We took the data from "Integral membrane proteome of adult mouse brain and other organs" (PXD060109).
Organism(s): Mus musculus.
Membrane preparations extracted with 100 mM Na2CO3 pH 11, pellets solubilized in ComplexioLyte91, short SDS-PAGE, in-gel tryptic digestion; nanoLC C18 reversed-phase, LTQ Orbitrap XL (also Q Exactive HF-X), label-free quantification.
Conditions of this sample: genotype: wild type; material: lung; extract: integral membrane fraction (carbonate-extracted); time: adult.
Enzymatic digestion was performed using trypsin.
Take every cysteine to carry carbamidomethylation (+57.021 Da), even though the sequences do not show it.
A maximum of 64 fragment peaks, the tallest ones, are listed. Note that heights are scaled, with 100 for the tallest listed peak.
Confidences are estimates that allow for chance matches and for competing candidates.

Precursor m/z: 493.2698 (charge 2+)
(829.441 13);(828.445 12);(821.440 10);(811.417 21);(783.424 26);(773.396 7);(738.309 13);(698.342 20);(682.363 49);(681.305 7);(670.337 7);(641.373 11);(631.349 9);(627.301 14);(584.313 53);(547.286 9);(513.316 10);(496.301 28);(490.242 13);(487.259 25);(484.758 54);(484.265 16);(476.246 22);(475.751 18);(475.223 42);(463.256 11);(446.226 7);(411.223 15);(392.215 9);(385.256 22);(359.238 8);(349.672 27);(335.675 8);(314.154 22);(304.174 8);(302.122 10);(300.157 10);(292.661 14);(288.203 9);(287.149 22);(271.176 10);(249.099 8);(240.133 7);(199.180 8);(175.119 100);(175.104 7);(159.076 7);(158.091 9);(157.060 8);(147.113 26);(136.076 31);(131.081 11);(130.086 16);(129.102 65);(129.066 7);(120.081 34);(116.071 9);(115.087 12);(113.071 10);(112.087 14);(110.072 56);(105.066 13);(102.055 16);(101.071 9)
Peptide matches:
1) FRGEHALR [99%]
PTMs: none
Calculated monoisotopic mass: 984.5253 Da
Precursor mass error: -0.3 ppm
Bond coverage: 5 of 7
Neutral mass: 984.525 Da
Residues the ladder does not order: F1-R2, G3-E4
Annotation: 175.119 y1 | 110.072 immonium H | 484.758 parent-17(2+) | 682.363 y6 | 120.081 immonium F | 496.301 y4 | 349.672 b6(2+) | 783.424 a7 | 314.154 b5(2+) | 287.149 b2-17 | 811.417 b7 | 698.342 b6 | 484.265 parent-18(2+) | 102.055 immonium E | 411.223 y7-17(2+) | 627.301 b5 | 112.087 immonium R-17 | 490.242 b4 | 271.176 y2-17 | 821.440 y7-17 | 158.091 y1-17 | 288.203 y2 | 359.238 y3 | 304.174 b2 | 670.337 a6 | 681.305 b6-17